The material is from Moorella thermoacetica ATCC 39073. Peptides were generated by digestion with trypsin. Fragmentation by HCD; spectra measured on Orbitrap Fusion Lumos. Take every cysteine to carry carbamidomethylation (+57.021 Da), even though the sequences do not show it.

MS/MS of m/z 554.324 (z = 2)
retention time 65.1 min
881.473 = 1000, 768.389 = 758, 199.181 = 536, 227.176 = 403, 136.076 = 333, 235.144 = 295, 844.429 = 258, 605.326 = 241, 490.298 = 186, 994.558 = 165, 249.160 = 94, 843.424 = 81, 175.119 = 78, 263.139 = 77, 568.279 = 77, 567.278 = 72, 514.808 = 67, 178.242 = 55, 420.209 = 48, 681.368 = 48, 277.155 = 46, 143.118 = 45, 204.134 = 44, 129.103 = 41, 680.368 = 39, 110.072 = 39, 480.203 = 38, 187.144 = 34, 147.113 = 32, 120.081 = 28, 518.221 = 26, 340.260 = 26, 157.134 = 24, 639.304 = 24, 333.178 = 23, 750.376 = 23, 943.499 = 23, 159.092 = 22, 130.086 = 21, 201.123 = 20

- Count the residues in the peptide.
  The peptide has 9 residues.

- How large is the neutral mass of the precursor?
  The neutral mass is 1106.633 Da, from (m/z − 1.00728) × 2.

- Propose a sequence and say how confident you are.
  ILIYDTTLR [99%]

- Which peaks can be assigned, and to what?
  y1 (175.119), y4 (490.298), y5 (605.326), y6 (768.389), y7 (881.473), y8 (994.558), b2 (227.176), b3 (340.260), y6-H2O (750.376), a2 (199.181), int. IY-CO (249.160), int. IY (277.155), imm(Y) (136.076)
Looks chimeric with: YVYLFSEGK, 2+, precursor 553.28. Ions: y1 (147.113), y2 (204.134), b2 (263.139), y3 (333.178), y4 (420.209), y5 (567.278), y7 (843.424)